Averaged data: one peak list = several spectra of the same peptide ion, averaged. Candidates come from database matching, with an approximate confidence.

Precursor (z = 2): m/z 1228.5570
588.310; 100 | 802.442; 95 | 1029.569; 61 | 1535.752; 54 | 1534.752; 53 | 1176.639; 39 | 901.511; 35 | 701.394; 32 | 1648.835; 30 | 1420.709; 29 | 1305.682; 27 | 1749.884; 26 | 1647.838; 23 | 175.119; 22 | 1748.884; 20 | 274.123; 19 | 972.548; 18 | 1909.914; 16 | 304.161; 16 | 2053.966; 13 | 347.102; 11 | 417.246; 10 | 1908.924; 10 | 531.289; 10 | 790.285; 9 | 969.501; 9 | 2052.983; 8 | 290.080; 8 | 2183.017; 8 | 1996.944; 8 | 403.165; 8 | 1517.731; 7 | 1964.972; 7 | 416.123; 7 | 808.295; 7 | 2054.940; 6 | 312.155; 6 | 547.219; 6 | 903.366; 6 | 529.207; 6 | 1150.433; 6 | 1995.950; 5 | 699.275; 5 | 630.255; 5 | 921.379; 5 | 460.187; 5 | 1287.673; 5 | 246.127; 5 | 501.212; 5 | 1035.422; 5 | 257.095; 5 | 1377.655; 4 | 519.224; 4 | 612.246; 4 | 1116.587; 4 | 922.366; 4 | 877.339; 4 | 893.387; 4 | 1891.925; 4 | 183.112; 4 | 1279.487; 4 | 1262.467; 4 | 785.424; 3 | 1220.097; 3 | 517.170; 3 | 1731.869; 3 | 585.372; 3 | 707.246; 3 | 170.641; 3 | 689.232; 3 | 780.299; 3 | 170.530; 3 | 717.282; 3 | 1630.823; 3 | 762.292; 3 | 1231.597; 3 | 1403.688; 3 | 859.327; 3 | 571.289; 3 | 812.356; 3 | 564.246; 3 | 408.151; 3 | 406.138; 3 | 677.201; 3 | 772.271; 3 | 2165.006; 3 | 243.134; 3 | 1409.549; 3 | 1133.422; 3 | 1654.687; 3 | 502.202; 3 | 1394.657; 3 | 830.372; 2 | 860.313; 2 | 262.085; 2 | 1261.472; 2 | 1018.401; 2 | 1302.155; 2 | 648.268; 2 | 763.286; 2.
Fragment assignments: 175.119 y_1 +R; 304.161 y_2 +E; 417.246 y_3 +I; 531.289 y_4 +N; 588.310 y_5 +G; 701.394 y_6 +I; 802.442 y_7 +T; 901.511 y_8 +V; 972.548 y_9 +A; 1029.569 y_10 +G; 1176.639 y_11 +F; 1305.682 y_12 +E; 1420.709 y_13 +D; 1648.835 y_15 +LN(deam); 1909.914 y_17 +C(cam)T; 1996.944 y_18 +S; 2053.966 y_19 +G; 274.123 b_2 +LC(cam); 403.165 b_3 +E; 460.187 b_4 +G; 547.219 b_5 +S; 707.246 b_6 +C(cam); 808.295 b_7 +T; 921.379 b_8 +L; 1654.687 b_15; 571.289 y_5-NH3; 785.424 y_7-NH3; 1287.673 y_12-H2O; 1403.688 y_13-NH3; 1517.731 y_14-H2O; 1630.823 y_15-H2O; 1731.869 y_16-H2O; 529.207 b_5-H2O; 689.232 b_6-H2O; 790.285 b_7-H2O; 903.366 b_8-H2O; 1018.401 b_9-H2O; 1133.422 b_10-H2O; 1262.467 b_11-H2O; 1409.549 b_12-H2O; 246.127 a_2; 519.224 a_5; 780.299 a_7; 893.387 a_8; 243.134 int. IE; 262.085 int. C(cam)T; 290.080 int. C(cam)E; 347.102 int. C(cam)EG; 406.138 int. GSC(cam)T; 2054.940 y_19 M+1
Ranking: {"LC(cam)EGSC(cam)TLN(deam)DEFGAVTIGNIER": "99%"}
Mods: carbamidomethylation on C2, carbamidomethylation on C6 and deamidation on N9
Formula: C101H162N28O39S2
Calculated monoisotopic mass: 2455.0995 Da
Cleavages seen: 20 of 21
Species: Escherichia coli
Order not fixed by the main ion series: L1-C2

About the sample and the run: Sample organism: Escherichia coli. Tandem mass spectra were obtained by HCD.